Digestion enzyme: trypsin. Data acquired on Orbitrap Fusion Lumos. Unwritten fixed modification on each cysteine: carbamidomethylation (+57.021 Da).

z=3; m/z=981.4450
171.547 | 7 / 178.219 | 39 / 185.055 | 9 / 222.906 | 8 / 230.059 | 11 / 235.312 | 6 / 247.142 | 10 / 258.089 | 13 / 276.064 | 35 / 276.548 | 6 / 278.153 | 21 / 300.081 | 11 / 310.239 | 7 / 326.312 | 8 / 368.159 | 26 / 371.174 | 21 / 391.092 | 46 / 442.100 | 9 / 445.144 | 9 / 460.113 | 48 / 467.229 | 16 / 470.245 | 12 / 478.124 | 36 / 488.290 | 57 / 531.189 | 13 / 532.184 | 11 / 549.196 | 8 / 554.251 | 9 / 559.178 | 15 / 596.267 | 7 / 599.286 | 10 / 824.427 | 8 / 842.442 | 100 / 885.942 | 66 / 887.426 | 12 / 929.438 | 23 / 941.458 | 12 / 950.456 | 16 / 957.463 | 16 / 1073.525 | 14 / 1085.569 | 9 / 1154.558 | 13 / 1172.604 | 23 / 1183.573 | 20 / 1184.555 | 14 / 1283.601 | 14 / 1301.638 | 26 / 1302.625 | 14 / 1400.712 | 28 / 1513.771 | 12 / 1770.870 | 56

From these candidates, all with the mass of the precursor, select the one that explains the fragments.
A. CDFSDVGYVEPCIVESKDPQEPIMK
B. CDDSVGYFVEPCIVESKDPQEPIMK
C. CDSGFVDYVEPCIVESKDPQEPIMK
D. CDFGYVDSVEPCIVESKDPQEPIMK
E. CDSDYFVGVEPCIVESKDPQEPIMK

Selected: B, CDDSVGYFVEPCIVESKDPQEPIMK. The number of matched b and y ions is 13 for A, 17 for B, 13 for C, 13 for D and 14 for E.

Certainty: 0.99
Assigned peaks: y7 842.442, y15 2+ 885.942, y4 488.290, y15 1770.870, b4-H2O 460.113, b3 391.092, b4 478.124, b2 276.064, y12 1400.712, y11 1301.638, int. GYF 368.159, y10 1172.604, int. PCI 371.174, y2 278.153, y20 2+ 1183.573, y16 2+ 950.456, int. VGYF 467.229, y8 957.463, b5-H2O 559.178, y18 2+ 1073.525, int. PC 258.089, int. PCIV 470.245, y13 1513.771, y16-H2O 2+ 941.458, int. PCIVE 599.286, int. FV 247.142, y9 1085.569, y7-H2O 824.427